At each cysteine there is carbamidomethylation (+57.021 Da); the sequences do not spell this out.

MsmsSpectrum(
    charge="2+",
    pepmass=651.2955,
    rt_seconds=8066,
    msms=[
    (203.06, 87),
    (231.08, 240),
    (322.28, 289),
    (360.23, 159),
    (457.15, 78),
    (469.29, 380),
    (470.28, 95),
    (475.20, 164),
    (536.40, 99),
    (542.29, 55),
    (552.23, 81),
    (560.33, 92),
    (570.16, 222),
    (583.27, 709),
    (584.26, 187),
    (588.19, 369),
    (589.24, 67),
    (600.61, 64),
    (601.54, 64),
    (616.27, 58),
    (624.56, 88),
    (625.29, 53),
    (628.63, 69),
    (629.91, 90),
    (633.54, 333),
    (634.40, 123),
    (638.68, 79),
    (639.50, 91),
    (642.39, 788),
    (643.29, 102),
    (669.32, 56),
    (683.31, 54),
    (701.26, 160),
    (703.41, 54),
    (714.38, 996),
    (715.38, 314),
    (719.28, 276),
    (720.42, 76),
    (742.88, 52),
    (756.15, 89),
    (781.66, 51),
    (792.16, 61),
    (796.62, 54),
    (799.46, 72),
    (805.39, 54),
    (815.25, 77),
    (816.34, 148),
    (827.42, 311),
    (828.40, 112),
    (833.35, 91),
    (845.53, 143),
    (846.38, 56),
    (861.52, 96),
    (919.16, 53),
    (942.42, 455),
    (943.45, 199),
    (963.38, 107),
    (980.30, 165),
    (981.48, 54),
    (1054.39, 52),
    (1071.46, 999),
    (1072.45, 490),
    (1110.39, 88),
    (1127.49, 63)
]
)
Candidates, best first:
1. TEEDLMNFFR: very high
Modified residues: none
Molecular formula: C57H84N14O19S
Error: +0.5 ppm
Precursor neutral mass: 1300.576 Da
What each peak is: 203.06 is a2 | 231.08 is b2 | 322.28 is y2 | 360.23 is b3 | 457.15 is b4-18 | 469.29 is y3 | 470.28 is y3+i | 475.20 is b4 | 536.40 is y8(2+) | 570.16 is b5-18 | 583.27 is y4 | 584.26 is y4+i | 588.19 is b5 | 589.24 is b5+i | 642.39 is p-18(2+) | 701.26 is b6-18 | 714.38 is y5 | 715.38 is y5+i | 719.28 is b6 | 720.42 is b6+i | 805.39 is a7 | 815.25 is b7-18 | 816.34 is b7-17 | 827.42 is y6 | 828.40 is y6+i | 833.35 is b7 | 942.42 is y7 | 943.45 is y7+i | 963.38 is b8-17 | 980.30 is b8 | 981.48 is b8+i | 1054.39 is y8-17 | 1071.46 is y8 | 1072.45 is y8+i | 1110.39 is b9-17 | 1127.49 is b9

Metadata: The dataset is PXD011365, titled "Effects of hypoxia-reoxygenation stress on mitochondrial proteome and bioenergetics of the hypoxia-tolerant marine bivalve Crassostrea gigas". Sample from Magallana gigas. Sample details: material: gill mitochondria; extract: phosphoprotein-enriched mitochondrial proteins. The digest was prepared with trypsin. Fragmentation mode: CID. Fragment masses are of low resolution, good to about 0.5 m/z.